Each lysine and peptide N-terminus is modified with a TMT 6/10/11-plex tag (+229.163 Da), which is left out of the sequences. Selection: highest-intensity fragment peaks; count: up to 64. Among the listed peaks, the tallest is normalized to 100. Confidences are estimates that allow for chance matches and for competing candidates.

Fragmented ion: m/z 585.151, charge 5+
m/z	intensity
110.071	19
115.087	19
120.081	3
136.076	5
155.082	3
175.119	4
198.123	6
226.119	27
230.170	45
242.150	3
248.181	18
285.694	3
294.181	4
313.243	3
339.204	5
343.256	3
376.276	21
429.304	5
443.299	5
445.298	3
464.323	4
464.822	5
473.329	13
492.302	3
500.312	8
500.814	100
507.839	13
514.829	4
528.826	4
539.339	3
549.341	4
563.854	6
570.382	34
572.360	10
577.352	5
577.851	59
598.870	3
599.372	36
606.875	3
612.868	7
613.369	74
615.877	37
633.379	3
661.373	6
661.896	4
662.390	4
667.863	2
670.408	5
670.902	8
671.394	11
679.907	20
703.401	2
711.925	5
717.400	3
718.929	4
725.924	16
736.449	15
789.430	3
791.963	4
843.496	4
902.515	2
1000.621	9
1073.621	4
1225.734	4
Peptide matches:
- LKGQDPGAPQLQSESKPPK	99%
Modifications: only the fixed ones
Monoisotopic mass: 2920.7157 Da
Share of listed intensity explained: 75%
Bond coverage: 16 of 18
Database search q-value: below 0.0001
Protein: G patch domain-containing protein 4 (GPATCH4, Q5T3I0)
Residues: 185-203
Neutral mass: 2920.719 Da
Stretches of unproven order: K2-Q4
Fragment annotation:
110.071	19	unassigned
115.087	19	unassigned
120.081	3	unassigned
136.076	5	unassigned
155.082	3	PG internal
175.119	4	unassigned
198.123	6	PQ-CO internal
226.119	27	PQ internal
230.170	45	cleaved tag
242.150	3	QL internal
248.181	18	unassigned
285.694	3	y3++
294.181	4	unassigned
313.243	3	unassigned
339.204	5	PQL internal
343.256	3	b1
376.276	21	y1
429.304	5	unassigned
443.299	5	b4++
445.298	3	SK internal
464.323	4	y4++
464.822	5	y4++ isotope
473.329	13	y2
492.302	3	b5-NH3++
500.312	8	unassigned
500.814	100	b5++
507.839	13	y5++
514.829	4	unassigned
528.826	4	unassigned
539.339	3	unassigned
549.341	4	b6++
563.854	6	unassigned
570.382	34	y3
572.360	10	y6++
577.352	5	unassigned
577.851	59	b7++
598.870	3	unassigned
599.372	36	unassigned
606.875	3	y7-H2O++
612.868	7	unassigned
613.369	74	b8++
615.877	37	y7++
633.379	3	unassigned
661.373	6	SESK internal
661.896	4	b9++
662.390	4	unassigned
667.863	2	unassigned
670.408	5	unassigned
670.902	8	y8-H2O++
671.394	11	y8-NH3++
679.907	20	y8++
703.401	2	unassigned
711.925	5	unassigned
717.400	3	unassigned
718.929	4	unassigned
725.924	16	b10++
736.449	15	y9++
789.430	3	unassigned
791.963	4	y10-NH3++
843.496	4	unassigned
902.515	2	unassigned
1000.621	9	b5
1073.621	4	unassigned
1225.734	4	b8

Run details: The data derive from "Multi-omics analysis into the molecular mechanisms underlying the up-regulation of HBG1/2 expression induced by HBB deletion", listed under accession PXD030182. The sample was taken from Homo sapiens. FASP trypsin digestion, 6-plex TMT labelling, HPLC peptide fractionation, TiO2 phosphopeptide enrichment; nano-LC (EASY-nLC 1000) C18 gradient with formic acid/acetonitrile, Orbitrap Exploris 480, DDA top-15 HCD. The digestion used trypsin. The data were collected using HCD fragmentation.